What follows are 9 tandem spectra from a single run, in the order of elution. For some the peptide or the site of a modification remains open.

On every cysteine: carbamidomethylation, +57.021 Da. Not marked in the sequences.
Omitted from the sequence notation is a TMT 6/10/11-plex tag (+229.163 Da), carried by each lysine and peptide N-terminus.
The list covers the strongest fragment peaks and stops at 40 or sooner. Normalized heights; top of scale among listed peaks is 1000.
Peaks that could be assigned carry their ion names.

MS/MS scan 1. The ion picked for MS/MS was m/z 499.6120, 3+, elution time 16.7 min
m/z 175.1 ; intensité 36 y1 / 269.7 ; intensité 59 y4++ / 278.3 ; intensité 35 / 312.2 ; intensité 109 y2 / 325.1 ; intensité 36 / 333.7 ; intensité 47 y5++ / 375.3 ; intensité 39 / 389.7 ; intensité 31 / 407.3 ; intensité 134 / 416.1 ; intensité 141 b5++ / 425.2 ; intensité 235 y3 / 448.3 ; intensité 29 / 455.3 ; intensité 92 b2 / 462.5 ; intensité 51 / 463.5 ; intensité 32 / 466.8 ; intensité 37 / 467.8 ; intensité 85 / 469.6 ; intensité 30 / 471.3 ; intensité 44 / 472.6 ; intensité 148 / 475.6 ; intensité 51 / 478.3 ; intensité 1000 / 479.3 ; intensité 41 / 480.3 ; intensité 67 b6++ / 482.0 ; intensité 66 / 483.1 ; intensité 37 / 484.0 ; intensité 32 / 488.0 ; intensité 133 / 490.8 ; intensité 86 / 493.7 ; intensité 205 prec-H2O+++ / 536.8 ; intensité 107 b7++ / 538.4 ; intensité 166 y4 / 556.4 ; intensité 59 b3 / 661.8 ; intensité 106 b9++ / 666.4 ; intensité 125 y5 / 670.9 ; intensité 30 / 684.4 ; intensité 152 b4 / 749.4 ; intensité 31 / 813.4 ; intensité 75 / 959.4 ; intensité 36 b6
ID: PQTQM[Oxidation]QLIHR, probability 90%
Elemental formula: C61[13C]4H110N19[15N]O18S | Precursor error: +0.6 ppm

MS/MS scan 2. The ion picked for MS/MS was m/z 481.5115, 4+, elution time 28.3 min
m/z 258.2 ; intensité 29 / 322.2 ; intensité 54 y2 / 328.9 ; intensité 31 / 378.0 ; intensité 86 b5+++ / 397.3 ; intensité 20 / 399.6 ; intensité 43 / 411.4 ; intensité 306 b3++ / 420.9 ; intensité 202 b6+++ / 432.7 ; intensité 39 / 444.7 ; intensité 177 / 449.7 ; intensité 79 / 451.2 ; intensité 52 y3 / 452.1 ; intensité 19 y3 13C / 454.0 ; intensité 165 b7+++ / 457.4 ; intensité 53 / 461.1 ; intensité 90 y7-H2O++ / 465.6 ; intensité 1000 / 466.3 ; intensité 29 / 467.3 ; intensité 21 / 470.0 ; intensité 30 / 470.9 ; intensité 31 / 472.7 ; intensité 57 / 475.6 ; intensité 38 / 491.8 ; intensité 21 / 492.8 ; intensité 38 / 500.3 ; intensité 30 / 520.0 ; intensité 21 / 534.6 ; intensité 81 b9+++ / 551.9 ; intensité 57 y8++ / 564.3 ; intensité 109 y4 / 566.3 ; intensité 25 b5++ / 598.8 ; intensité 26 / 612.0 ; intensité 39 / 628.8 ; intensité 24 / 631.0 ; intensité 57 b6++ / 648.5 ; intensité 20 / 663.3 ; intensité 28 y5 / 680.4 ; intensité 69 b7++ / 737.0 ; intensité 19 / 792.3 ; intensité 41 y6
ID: KPHYM[Oxidation]EVLEM[Oxidation]R, probability 99%
Elemental formula: C79[13C]8H141N19[15N]2O23S2 | Precursor error: +0.5 ppm | Species: Homo sapiens

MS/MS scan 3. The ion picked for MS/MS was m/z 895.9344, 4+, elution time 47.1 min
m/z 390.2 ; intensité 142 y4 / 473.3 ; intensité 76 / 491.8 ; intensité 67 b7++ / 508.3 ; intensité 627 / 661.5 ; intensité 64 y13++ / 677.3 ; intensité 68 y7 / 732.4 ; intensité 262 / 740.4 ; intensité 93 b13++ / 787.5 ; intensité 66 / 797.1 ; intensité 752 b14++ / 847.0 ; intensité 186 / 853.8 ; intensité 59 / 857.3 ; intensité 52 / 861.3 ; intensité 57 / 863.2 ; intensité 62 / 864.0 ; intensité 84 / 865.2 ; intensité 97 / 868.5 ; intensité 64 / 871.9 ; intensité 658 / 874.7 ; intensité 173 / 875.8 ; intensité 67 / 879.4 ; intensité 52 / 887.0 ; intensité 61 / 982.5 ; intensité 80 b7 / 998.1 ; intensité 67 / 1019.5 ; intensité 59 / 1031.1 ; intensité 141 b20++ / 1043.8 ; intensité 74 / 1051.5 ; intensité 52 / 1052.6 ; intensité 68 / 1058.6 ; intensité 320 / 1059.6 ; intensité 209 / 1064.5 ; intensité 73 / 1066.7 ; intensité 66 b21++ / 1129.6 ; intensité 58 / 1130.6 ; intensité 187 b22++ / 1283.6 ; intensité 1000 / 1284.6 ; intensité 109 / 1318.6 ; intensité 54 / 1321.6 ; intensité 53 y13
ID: M[Oxidation]HLGGQIPNGGTALPEGGGAAQENGSEQSTVSGAR, probability 90%
Elemental formula: C143[13C]4H239N46[15N]O55S | Precursor error: -2.5 ppm | Species: Homo sapiens

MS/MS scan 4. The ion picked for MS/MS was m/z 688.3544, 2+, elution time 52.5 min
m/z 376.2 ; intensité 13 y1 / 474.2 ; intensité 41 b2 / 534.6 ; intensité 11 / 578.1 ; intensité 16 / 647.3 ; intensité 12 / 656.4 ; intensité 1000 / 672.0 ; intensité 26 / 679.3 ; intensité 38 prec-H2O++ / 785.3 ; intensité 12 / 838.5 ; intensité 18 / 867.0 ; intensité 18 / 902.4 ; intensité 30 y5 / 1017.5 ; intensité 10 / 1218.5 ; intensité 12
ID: EDFTM[Oxidation]MK, probability 50% or EDFTMM[Oxidation]K, probability 35%
Localization is not certain.
Species: Homo sapiens

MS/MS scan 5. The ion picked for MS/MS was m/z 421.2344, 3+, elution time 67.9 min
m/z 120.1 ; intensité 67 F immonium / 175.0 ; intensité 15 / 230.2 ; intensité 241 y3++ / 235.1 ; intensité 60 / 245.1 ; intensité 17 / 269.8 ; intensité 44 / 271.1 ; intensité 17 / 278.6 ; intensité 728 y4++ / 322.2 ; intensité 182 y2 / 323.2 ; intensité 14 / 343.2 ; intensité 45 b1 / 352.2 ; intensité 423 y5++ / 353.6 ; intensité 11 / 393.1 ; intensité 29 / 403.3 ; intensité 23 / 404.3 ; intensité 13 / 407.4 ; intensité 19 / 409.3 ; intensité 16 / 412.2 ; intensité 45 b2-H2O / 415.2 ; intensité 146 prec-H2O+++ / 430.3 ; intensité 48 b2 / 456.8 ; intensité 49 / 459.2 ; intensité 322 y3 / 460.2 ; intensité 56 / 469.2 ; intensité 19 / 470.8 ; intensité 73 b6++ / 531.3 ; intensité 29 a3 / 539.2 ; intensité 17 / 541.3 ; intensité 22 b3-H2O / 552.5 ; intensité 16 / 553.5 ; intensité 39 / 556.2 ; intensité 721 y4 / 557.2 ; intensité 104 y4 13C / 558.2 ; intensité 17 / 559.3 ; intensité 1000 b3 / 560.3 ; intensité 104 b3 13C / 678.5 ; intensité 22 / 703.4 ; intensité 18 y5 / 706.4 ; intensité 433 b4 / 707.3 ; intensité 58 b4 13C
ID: LSEFPHFR, probability 99%
Elemental formula: C57[13C]4H89N14[15N]O14 | Precursor error: -0.3 ppm | Species: Homo sapiens

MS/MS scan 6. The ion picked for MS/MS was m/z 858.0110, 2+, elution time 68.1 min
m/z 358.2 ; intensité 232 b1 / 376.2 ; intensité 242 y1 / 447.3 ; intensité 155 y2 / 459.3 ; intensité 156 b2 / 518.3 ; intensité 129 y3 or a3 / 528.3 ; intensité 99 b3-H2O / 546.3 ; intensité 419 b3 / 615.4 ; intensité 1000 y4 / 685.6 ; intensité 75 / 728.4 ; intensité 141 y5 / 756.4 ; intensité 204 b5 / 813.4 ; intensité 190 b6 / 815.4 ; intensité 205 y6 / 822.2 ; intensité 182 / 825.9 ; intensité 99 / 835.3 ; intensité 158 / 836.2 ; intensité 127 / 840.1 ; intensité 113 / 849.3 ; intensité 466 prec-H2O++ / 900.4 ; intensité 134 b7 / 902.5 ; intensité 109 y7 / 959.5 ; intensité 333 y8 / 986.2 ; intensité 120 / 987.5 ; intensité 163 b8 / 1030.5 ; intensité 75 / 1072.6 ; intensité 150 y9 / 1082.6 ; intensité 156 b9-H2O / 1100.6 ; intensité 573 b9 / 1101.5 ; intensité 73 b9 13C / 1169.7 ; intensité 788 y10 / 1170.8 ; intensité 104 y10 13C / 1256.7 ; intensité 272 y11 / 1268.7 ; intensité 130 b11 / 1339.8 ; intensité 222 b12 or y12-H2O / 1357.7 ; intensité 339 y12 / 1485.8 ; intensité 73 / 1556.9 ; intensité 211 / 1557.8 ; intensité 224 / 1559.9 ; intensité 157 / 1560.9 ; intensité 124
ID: QTSPLGSSLPAAK, probability 99%
Elemental formula: C70[13C]8H133N17[15N]2O23 | Precursor error: +2.5 ppm | Species: Homo sapiens

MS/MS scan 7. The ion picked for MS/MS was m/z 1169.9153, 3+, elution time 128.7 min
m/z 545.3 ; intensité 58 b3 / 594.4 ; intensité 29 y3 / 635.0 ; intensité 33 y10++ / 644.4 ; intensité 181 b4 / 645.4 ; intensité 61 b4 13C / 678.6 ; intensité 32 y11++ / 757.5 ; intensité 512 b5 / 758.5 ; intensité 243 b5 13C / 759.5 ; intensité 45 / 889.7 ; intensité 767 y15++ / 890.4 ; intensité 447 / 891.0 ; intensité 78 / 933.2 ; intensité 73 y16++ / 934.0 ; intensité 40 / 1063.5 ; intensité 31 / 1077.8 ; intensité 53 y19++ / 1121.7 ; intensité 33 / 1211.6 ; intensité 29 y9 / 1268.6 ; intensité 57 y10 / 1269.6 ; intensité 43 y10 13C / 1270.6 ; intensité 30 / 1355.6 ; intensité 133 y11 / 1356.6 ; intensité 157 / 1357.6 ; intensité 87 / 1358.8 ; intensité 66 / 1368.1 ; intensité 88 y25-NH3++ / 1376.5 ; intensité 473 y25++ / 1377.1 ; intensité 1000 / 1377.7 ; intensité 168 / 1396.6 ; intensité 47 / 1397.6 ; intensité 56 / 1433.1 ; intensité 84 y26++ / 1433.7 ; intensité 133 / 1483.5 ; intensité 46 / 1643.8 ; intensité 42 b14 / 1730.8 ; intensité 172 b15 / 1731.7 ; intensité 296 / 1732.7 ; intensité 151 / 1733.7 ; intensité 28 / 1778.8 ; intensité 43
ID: DSLVLPPTQSSSDSSPPEVSGPSSSQMSMK, probability 90%
Elemental formula: C141[13C]8H245N35[15N]2O55S2 | Precursor error: +2.2 ppm

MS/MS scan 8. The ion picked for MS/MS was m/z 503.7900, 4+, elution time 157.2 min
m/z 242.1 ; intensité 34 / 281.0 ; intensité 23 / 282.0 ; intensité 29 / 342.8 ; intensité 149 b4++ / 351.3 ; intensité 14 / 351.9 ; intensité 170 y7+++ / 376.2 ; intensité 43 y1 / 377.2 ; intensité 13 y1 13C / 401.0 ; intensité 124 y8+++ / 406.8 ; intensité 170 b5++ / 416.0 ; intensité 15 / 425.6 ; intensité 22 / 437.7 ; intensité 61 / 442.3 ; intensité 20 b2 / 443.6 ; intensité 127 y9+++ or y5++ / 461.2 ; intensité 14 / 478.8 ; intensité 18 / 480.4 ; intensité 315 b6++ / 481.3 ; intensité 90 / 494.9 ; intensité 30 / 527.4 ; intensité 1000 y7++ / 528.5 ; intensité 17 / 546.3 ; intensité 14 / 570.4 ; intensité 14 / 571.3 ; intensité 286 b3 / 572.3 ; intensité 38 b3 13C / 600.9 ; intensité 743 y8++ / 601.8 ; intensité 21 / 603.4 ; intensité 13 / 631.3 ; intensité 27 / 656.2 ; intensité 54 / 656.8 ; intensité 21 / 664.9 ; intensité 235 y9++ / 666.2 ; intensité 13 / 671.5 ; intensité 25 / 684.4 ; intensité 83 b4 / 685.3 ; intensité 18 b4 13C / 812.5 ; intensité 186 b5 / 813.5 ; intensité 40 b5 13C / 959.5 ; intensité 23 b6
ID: LVEIQFPAEHGWK, probability 99%
Elemental formula: C90[13C]8H148N20[15N]2O23 | Precursor error: +0.6 ppm | Species: Homo sapiens

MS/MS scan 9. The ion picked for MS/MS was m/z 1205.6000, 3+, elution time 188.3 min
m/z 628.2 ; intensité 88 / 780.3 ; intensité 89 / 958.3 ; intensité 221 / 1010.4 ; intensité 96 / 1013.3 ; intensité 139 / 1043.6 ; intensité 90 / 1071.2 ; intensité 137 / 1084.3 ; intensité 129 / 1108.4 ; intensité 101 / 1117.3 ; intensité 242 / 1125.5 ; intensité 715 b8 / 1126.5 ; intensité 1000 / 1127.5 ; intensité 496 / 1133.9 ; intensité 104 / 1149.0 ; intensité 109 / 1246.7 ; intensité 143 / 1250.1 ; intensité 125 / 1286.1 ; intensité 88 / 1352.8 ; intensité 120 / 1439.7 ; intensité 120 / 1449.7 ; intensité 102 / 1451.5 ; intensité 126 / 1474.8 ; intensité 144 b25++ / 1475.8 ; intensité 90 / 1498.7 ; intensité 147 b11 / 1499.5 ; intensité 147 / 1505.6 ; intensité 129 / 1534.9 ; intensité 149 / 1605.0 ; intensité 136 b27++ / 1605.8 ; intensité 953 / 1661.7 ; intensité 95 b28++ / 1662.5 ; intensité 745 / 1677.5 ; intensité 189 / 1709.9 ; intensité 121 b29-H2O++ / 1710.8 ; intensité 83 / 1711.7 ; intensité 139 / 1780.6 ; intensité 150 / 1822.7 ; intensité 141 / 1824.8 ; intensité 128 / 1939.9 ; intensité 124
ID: YTNSSTEIPEFPIAPEIALELLM[Oxidation]AANFLDC, probability 60%

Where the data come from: Biological source: Homo sapiens. The sample: run type: fraction series; strain: Jurkat; material: cells; health: T-cell acute lymphoblastic leukemia cell line; time: 4 hours; tmt channels: vehicle (DMSO) x3, ALV1 1 µM, ALV2 1 µM; fraction: 4. Digestion protease: trypsin. Mass spectrometer Orbitrap Fusion Lumos, fragmentation CID. Fragment masses are of low resolution, good to about 0.5 m/z.